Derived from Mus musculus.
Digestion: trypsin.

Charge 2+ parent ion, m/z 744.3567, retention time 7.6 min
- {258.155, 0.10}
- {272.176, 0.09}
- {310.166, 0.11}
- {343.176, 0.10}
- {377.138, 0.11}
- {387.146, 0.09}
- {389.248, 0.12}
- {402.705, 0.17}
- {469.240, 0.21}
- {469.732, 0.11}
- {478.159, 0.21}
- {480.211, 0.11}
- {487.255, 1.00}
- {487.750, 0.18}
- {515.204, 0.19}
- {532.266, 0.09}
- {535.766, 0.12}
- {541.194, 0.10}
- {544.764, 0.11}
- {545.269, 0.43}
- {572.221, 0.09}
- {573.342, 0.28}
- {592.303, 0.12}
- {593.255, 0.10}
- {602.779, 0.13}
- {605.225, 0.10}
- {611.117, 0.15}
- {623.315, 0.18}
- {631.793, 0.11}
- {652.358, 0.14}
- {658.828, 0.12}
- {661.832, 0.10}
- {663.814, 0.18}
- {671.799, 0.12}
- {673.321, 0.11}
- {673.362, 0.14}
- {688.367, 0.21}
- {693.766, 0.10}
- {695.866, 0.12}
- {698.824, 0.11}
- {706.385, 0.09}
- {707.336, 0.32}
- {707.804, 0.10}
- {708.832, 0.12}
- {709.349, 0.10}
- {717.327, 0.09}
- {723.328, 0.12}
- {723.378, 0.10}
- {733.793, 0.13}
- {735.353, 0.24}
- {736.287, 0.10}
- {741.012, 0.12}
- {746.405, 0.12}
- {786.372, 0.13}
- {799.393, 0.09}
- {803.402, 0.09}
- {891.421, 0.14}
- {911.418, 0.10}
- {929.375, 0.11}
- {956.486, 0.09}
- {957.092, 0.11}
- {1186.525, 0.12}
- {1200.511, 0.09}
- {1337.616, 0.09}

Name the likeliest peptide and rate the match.
(+57.02)-NLDDGIDDERLR
Posterior probability: 90%
Competing matches: n/a

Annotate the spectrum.
487.255 = y8++; 573.342 = y4+; 735.353 = p-H2O++; 688.367 = y5+; 515.204 = b4+; 786.372 = y6-NH3+; 1186.525 = y10-NH3+; 658.828 = y11++; 535.766 = y9-H2O++; 544.764 = y9++; 956.486 = y8-NH3+; 803.402 = y6+; 1200.511 = b10+; 572.221 = b5+

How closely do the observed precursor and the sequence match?
Theoretical m/z 744.3579; mass error -1.6 ppm.

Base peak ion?
Assignment for m/z 487.255: y8++, i.e. the last 8 residues (GIDDERLR), charge 2+.

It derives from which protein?
Polyadenylate-binding protein 1 (Pabpc1, P29341), residues 300 to 311; it is shared, with other genes numbering 1.

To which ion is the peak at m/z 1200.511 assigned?
The ion b10+ gives the peak at m/z 1200.511; it corresponds to the first 10 residues (NLDDGIDDER), charge 1+.